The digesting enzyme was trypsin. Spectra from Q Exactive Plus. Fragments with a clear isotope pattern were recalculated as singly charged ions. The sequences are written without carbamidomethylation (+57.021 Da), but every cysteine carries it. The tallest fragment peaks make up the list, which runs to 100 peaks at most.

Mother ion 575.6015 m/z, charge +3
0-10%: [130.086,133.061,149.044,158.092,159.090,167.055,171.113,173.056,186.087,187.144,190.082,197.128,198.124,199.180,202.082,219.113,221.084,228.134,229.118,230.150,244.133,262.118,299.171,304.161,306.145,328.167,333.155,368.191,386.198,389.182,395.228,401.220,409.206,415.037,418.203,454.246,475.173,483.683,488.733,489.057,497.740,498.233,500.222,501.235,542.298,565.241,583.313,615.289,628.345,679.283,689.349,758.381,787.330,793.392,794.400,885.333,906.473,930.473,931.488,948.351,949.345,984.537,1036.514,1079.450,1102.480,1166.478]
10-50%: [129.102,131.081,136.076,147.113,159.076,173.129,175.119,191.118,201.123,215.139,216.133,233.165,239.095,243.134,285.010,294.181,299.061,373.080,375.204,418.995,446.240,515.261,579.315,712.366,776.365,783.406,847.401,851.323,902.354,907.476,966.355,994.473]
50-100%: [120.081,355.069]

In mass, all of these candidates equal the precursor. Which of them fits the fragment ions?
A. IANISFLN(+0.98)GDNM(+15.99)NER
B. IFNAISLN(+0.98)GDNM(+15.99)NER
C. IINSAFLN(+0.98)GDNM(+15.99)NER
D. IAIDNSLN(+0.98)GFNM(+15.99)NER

Candidate B.

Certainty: 99%
Labelled peaks: 120.081: Imm-F, 158.092: y(1)-17, 175.119: y(1), 233.165: a(2), 299.171: NAI internal, 304.161: y(2), 333.155: FNA internal, 375.204: b(3), 418.203: y(3), 446.240: b(4), 475.173: y(8)-17(2+), 483.683: y(8)(2+), 542.298: b(5)-17, 565.241: y(4), 615.289: y(5)-64, 628.345: b(6)-18, 679.283: y(5), 787.330: y(7)-64, 851.323: y(7), 902.354: y(8)-64, 931.488: b(9), 948.351: y(8)-18, 949.345: y(8)-17, 966.355: y(8), 1079.450: y(9), 1102.480: y(10)-64, 1166.478: y(10)